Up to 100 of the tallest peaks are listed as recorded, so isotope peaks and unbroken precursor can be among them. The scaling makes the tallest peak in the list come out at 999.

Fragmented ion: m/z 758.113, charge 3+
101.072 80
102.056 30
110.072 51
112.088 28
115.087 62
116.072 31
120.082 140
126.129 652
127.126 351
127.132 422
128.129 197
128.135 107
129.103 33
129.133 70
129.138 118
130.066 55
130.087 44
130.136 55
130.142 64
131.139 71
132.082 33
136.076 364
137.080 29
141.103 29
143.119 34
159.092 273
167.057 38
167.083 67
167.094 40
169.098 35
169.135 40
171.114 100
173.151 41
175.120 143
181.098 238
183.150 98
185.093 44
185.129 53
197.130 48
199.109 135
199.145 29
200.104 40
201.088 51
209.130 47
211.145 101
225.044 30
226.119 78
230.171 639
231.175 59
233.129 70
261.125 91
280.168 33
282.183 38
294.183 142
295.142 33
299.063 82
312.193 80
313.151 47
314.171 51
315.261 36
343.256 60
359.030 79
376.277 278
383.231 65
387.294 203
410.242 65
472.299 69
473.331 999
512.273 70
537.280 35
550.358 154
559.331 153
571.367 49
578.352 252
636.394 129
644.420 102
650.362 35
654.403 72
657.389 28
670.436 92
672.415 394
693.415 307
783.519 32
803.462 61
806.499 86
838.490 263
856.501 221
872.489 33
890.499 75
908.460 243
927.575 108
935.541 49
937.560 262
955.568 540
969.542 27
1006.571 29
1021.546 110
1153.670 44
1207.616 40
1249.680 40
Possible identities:
1) [TMT6plex]-LESLPSVPTLAELGYPK[TMT6plex] (prob. 0.99)
Modifications: a TMT 6/10/11-plex tag on the N-terminus and a TMT 6/10/11-plex tag on K17; Share of listed intensity explained: 73%; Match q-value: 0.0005
Ions assigned: 102.056 = Imm-E, 126.129 = reporter ion, 127.126 = reporter ion, 127.132 = reporter ion, 128.129 = reporter ion, 128.135 = reporter ion, 129.133 = reporter ion, 129.138 = reporter ion, 130.136 = reporter ion, 130.142 = reporter ion, 131.139 = reporter ion, 136.076 = Imm-Y, 137.080 = Imm-Y isotope, 143.119 = int. LG-CO, 167.083 = int. PS-H2O, 169.135 = int. VP-CO, 171.114 = int. LG, 181.098 = int. PT-H2O, 183.150 = int. LP-CO, 185.093 = int. PS, 185.129 = int. LA, 197.130 = int. VP, 199.109 = int. PT, 201.088 = int. AE, 211.145 = int. LP, 230.171 = tag ion, 231.175 = tag ion isotope, 233.129 = int. YP-CO, 261.125 = int. YP, 294.183 = int. PTL-H2O, 312.193 = int. PTL, 314.171 = int. LAE, 315.261 = a1, 343.256 = b1, 376.277 = y1, 383.231 = int. PTLA, 472.299 = b2, 473.331 = y2, 512.273 = int. PTLAE, 559.331 = b3, 636.394 = y3, 644.420 = a4, 654.403 = b4-H2O, 672.415 = b4, 693.415 = y4, 806.499 = y5, 838.490 = b6-H2O, 856.501 = b6, 927.575 = a7, 935.541 = y6, 937.560 = b7-H2O, 955.568 = b7, 1006.571 = y7, 1153.670 = b9

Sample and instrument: Sample source (organism): Cupriavidus necator H16. The sample: strain: H16; material: cells. The peptides come from proteins digested with trypsin. Data acquired on Q Exactive. The peak lists were processed by MaxQuant, which moves fragments of known charge to their 1+ m/z.